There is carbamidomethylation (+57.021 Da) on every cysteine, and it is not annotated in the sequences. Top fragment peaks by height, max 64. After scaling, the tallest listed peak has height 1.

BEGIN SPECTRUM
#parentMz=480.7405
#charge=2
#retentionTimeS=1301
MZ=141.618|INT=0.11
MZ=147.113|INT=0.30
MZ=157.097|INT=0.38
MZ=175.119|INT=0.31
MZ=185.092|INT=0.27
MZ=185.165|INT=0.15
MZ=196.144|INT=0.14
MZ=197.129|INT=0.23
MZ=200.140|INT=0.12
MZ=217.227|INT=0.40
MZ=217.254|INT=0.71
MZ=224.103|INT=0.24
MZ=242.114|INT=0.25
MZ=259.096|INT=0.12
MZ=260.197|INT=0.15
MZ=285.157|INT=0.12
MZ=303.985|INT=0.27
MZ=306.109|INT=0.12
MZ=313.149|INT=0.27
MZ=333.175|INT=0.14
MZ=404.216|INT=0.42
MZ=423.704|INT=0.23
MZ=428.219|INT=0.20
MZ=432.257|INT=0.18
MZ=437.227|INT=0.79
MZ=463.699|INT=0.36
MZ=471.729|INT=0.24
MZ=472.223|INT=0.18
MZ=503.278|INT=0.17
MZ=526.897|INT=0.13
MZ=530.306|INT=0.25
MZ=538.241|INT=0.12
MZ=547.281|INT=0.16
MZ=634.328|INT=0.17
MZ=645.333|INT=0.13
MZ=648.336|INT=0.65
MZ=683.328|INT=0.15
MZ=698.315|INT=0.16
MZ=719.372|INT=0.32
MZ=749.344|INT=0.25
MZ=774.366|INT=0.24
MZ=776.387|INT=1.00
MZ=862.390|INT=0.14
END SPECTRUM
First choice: SPGATDLSGR
Est. probability: 99%
PTMs: none | Formula: C38H65N13O16 | Precursor mass error: -0.8 ppm | Intensity explained: 49% | Cleavages seen: 7 of 9 | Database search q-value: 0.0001 | Order taken from the database: L7-G9
Marked peaks:
y8: 776.387
y9++: 437.227
y6: 648.336
a2: 157.097
y7: 719.372
y1: 175.119
b2: 185.092
b4: 313.149
b3: 242.114
b3-H2O: 224.103
prec-H2O++: 471.729
y9-H2O++: 428.219
y4: 432.257
prec-NH3++: 472.223
y5: 547.281
a4: 285.157

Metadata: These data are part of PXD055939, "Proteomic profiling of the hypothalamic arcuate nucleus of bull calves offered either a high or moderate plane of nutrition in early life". Organism of origin: Bos taurus. The peptides come from proteins digested with trypsin. The fragmentation method was HCD, and the measurements were made on Q Exactive HF.